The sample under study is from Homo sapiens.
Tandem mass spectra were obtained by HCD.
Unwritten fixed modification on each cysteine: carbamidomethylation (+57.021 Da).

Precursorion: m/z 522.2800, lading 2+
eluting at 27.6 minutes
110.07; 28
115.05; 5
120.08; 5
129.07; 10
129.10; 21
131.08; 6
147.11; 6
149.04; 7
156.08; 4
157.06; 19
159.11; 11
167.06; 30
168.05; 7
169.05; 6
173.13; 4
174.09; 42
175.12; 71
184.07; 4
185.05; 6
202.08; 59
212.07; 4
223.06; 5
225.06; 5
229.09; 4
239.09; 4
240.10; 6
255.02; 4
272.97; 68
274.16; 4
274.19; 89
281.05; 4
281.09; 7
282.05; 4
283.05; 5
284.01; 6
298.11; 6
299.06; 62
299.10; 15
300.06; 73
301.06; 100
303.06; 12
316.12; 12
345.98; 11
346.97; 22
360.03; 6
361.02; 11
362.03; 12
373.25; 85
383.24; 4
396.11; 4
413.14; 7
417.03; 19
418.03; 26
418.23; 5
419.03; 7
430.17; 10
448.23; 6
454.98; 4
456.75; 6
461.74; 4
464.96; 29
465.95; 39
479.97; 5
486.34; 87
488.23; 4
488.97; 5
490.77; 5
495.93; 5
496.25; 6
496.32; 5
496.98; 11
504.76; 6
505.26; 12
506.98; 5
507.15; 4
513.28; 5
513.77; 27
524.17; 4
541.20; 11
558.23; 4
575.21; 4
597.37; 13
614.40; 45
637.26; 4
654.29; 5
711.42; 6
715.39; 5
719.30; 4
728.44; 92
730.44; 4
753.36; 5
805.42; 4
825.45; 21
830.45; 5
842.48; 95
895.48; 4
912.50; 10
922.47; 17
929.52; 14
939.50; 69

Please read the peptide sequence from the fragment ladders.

The precursor, m/z 522.2800 with charge state 2+, has neutral mass 1042.545 Da.

Here is the y series, read from the C-terminus and starting from water plus a proton (19.018):
y1 175.12: +156.10 = R
y2 274.19: +99.07 = V
y3 373.25: +99.06 = V
y4 486.34: +113.09 = L/I
y5 614.40: +128.06 = Q
y6 728.44: +114.04 = N
y7 842.48: +114.04 = N
y8 929.52: +87.04 = S
Intact peptide (MH+) less the final y ion: 114.03 = N

Starting from a proton (1.007), the b series reads from the N-terminus:
b2 202.08: +201.07 = maybe N + S; order not shown
b3 316.12: +114.04 = N
b4 430.17: +114.05 = N
b5 558.23: +128.06 = Q

The matching sequence is NSNNQLVVR, which has a calculated mass of 1042.552 Da. The mass differences alone cannot distinguish L from I.

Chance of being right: 99%
Interpreted peaks: y7 842.48, y6 728.44, y2 274.19, y4 486.34, y3 373.25, y1 175.12, b2 202.08, y5 614.40, a2 174.09, precursor-NH3^2 513.77, y7-NH3 825.45, b3-NH3 299.10, y8 929.52, y5-NH3 597.37, b3 316.12, b5-NH3 541.20, b4 430.17, b4-NH3 413.14, y6-NH3 711.42, b2-NH3 185.05, y8-NH3^2 456.75, b3-H2O 298.11, precursor-H2O^2 513.28, b6-NH3 654.29, b5 558.23, internal NN 229.09, b2-H2O 184.07